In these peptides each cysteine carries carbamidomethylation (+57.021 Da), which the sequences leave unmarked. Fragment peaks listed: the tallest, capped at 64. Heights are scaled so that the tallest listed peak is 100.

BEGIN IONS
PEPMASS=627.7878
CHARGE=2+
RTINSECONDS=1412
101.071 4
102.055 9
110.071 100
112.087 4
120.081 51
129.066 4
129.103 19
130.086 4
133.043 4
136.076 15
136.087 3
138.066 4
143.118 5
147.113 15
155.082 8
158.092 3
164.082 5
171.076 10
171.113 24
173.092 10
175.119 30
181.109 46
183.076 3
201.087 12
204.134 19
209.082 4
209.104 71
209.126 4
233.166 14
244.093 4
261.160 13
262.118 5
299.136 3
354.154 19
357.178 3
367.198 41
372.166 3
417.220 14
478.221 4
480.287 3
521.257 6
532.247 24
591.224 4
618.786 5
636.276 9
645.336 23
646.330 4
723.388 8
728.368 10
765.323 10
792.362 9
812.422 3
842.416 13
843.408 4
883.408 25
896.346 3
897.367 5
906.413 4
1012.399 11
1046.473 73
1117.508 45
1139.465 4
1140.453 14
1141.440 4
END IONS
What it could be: {"HAYCSNLSFR": "99%"}
Modifications: only the fixed ones | Calculated mass: 1253.5611 Da | Error: -0.1 ppm | Explained intensity: 53% | Backbone bonds with an ion: 4 of 9 | Measured neutral mass: 1253.561 Da | Stretches of unproven order: C4-F9
Matched peaks: 110.071 immonium H; 1046.473 y8+; 209.104 b2+; 120.081 immonium F; 181.109 a2+; 1117.508 y9+; 175.119 y1+; 883.408 y7+; 354.154 b3-H2O+; 136.076 immonium Y; 618.786 parent-H2O++; 112.087 immonium R-NH3; 133.043 immonium C(cam); 372.166 b3+; 158.092 y1-NH3+

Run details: Species of origin: Homo sapiens. Sample conditions: material: aortic valve leaflet; extract: 4 M guanidine hydrochloride extract (core matrisome), deglycosylated. The protease used was trypsin. The instrument in this experiment was Q Exactive HF; ions were fragmented by HCD.